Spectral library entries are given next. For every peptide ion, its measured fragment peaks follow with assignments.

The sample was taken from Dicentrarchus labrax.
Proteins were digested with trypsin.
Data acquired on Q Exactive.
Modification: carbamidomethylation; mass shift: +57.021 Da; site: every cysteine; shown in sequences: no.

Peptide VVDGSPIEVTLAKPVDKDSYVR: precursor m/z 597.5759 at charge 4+
169.10=10;
169.13=13;
171.15=99 <a2>;
173.06=15;
175.12=17 <y1>;
183.11=7;
183.15=56;
187.07=13;
187.14=62;
197.13=10;
199.14=30 <b2>;
200.14=15;
201.12=11;
209.10=8;
211.14=25;
215.14=32;
242.08=7 <int. DGS-H2O>;
243.13=7;
254.15=6;
260.09=9 <int. DGS>;
267.12=9;
280.17=7;
286.18=9 <a3>;
288.20=10;
296.20=8;
300.16=16;
312.16=10 <int. PVD>;
340.19=32 <int. PIE>;
357.25=18;
425.24=7;
439.26=12 <int. PIEV>;
524.28=27 <y4>;
539.78=19 <y9^2+>;
593.30=11;
639.30=8;
639.85=7;
644.36=9;
644.69=12;
654.42=7;
661.35=13;
681.32=8;
695.89=8 <y12^2+>;
722.35=10;
736.40=8;
740.47=8;
746.41=22 <y13^2+>;
767.40=20 <y6>;
773.45=8;
793.38=12;
795.94=14 <y14^2+>;
797.49=43;
860.47=26 <y15^2+>;
882.43=15 <y7>;
896.55=27;
902.50=7;
908.41=16;
917.01=9 <y16^2+>;
917.51=11 <y16^2+ isotope>;
965.54=14 <y17^2+>;
966.04=26 <y17^2+ isotope>;
979.45=49;
1078.55=100 <y9>;
1206.65=13 <y10>;
1277.69=13 <y11>
Est. probability: 0.99

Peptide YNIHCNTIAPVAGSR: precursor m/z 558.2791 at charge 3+
119.05=3;
120.08=3;
133.04=2 <C(cam) immonium>;
136.08=36 <Y immonium>;
141.10=4 <int. AP-CO>;
158.09=3 <y1-NH3>;
166.06=11;
169.10=3 <int. AP>;
169.13=24 <int. PV-CO>;
175.12=9 <y1>;
187.14=3;
192.10=3;
197.13=13 <int. PV>;
223.16=5 <int. IH-CO>;
225.12=3;
233.09=3;
234.12=7;
237.13=3;
251.15=17 <int. IH>;
268.17=4 <int. APV>;
278.11=7 <b2>;
293.67=15 <y6^2+>;
298.10=3 <int. HC>;
302.15=2 <y3-NH3>;
319.17=7 <y3>;
373.18=6 <b3-H2O>;
390.21=41 <y4>;
412.14=3 <int. HCN>;
429.68=3;
436.23=4;
438.20=4;
443.19=4 <b7-H2O^2+>;
452.19=5 <b7^2+>;
485.73=3;
489.28=22 <y5>;
495.18=3;
500.26=4 <a4>;
500.74=8;
513.19=2 <int. HCNT>;
528.26=7 <b4>;
569.31=5 <y6-NH3>;
586.33=100 <y6>;
608.26=3;
639.36=3 <y7-H2O>;
648.31=16;
649.31=19;
657.37=54 <y7>;
688.29=4 <b5>;
722.30=3;
740.32=4;
743.37=3;
763.34=3;
764.34=5;
770.45=7 <y8>;
802.33=7 <b6>;
859.36=3;
863.41=10;
874.41=3;
885.37=22 <b7-H2O>;
903.38=24 <b7>;
998.46=3 <b8-H2O>;
1000.46=3;
1016.46=3 <b8>;
1087.50=3 <b9>
Est. probability: 0.99

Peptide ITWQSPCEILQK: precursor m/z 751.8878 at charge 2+
110.07=37;
120.08=30;
129.07=8;
129.10=21 <y1-H2O>;
130.07=13;
130.09=16 <y1-NH3>;
132.08=8;
133.04=13 <C(cam) immonium>;
136.08=28;
142.12=8;
147.11=21 <y1>;
157.10=8;
159.09=100 <W immonium>;
170.06=17;
171.11=9;
175.12=21;
185.16=14;
187.14=22 <a2>;
193.11=13;
197.13=10 <b2-H2O>;
201.12=9;
204.08=13;
204.11=15;
215.14=11 <b2>;
216.10=8;
219.15=8;
229.12=9;
232.07=11;
244.09=9;
258.14=11 <y2-NH3>;
260.14=11;
269.11=16;
275.17=7 <y2>;
288.13=19;
298.12=25;
300.15=7;
308.12=9;
315.14=25;
347.10=11;
383.21=13 <b3-H2O>;
387.13=16 <int. PCE>;
388.25=17 <y3>;
402.18=10 <int. WQS>;
416.19=8 <int. TWQ>;
437.17=8;
475.16=12;
500.22=15 <int. PCEI>;
501.34=14 <y4>;
576.27=24;
587.25=10;
613.30=8 <int. PCEIL>;
689.36=18;
700.33=8;
792.40=10;
802.45=18;
869.48=10;
887.46=53 <y7>;
915.52=28;
974.50=53 <y8>;
1028.61=10;
1048.54=17;
1085.53=17 <y9-NH3>;
1102.55=10 <y9>;
1234.61=8
Est. probability: 0.99